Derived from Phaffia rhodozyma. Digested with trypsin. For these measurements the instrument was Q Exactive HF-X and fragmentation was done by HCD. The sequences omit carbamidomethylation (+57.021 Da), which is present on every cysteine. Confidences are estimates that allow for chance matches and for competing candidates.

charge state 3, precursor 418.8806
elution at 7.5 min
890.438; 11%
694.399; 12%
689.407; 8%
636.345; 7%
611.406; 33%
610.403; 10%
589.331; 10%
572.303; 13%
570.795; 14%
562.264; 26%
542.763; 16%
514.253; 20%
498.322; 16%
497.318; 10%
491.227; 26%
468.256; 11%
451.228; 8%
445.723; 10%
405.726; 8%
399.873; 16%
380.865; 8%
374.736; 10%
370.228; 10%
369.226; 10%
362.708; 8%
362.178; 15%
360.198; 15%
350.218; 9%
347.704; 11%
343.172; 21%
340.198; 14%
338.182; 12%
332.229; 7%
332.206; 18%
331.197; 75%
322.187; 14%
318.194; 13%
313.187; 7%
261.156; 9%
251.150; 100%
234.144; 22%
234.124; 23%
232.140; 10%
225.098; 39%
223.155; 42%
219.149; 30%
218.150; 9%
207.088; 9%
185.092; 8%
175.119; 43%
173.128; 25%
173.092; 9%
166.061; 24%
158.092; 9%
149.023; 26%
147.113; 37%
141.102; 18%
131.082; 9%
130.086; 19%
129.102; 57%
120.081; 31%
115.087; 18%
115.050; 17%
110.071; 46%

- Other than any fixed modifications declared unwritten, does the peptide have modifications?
  Yes. Modification(s): a diglycine remnant of ubiquitin on K5.

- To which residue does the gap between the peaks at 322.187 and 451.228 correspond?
  The gap comes to 129.041. The residue that fits is glutamate (E), residue mass 129.043.

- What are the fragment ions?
  147.113 is y1 | 234.144 is y2 | 331.197 is y3 | 491.227 is y4 | 562.264 is y5 | 251.150 is b2 | 322.187 is b3 | 451.228 is b4 | 129.102 is y1-H2O | 130.086 is y1-NH3 | 313.187 is y3-H2O | 338.182 is b5-H2O++ | 223.155 is a2 | 110.071 is H immonium

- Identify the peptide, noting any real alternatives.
  #1 LHAEK[GG]ACPSK (firm)

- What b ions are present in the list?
  b2, b3 and b4.

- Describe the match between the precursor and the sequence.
  The theoretical m/z is 418.8802, which gives an error of +1.0 ppm.

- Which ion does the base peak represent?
  Ion: b2. m/z: 251.150. Corresponds to the first 2 residues (LH), charge 1+.

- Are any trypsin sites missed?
  There are none.